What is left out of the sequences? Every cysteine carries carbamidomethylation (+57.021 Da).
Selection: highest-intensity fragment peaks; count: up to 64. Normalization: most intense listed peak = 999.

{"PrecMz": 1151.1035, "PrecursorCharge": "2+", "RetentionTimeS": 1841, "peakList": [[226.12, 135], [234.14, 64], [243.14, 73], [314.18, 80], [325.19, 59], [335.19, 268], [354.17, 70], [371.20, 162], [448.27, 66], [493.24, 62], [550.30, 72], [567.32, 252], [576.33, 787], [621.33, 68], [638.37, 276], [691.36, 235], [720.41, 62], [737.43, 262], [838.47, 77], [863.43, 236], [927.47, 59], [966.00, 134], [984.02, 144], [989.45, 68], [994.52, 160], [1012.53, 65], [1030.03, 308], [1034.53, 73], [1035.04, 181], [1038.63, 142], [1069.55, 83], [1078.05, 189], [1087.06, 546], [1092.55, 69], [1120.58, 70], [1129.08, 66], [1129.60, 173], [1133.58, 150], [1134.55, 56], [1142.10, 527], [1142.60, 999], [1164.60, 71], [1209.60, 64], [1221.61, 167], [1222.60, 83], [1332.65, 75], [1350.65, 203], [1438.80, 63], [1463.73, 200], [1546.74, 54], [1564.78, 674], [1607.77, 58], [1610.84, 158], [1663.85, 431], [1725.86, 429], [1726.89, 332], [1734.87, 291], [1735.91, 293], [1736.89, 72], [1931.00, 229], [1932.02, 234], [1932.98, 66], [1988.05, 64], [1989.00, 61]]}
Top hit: KNAGPVAVTIETTRGDDGALTSK
Certainty: secure
Modifications: none
Calculated mass: 2300.1972 Da
Precursor error: -2.1 ppm
Explained intensity: 80%
Order not fixed by the main ion series: P5-V6, T13-R14, G15-D16, G18-A19
Explained peaks: [(234.14, "y2+"), (335.19, "y3+"), (448.27, "y4+"), (576.33, "y6+"), (691.36, "y7+"), (1120.58, "y11+"), (1221.61, "y12+"), (1350.65, "y13+"), (1463.73, "y14+"), (1564.78, "y15+"), (1663.85, "y16+"), (1734.87, "y17+"), (1931.00, "y19+"), (966.00, "y19++"), (1988.05, "y20+"), (994.52, "y20++"), (1030.03, "y21++"), (1087.06, "y22++"), (243.14, "b2+"), (314.18, "b3+"), (371.20, "b4+"), (567.32, "b6+"), (638.37, "b7+"), (737.43, "b8+"), (838.47, "b9+"), (1438.80, "b14+"), (1610.84, "b16+"), (1725.86, "b17+"), (863.43, "b17++"), (927.47, "b19++"), (984.02, "b20++"), (1034.53, "b21++"), (1078.05, "b22++"), (1332.65, "y13-H2O+"), (226.12, "b2-NH3+"), (354.17, "b4-NH3+"), (550.30, "b6-NH3+"), (621.33, "b7-NH3+"), (720.41, "b8-NH3+"), (1069.55, "b22-NH3++"), (1142.10, "prec-H2O++"), (1142.60, "prec-NH3++"), (325.19, "int(AGPV)")]

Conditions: The biological source of the sample is Phaeodactylum tricornutum. Conditions of this sample: material: cells. The sample was digested using trypsin. The peptides were measured on Q Exactive Plus.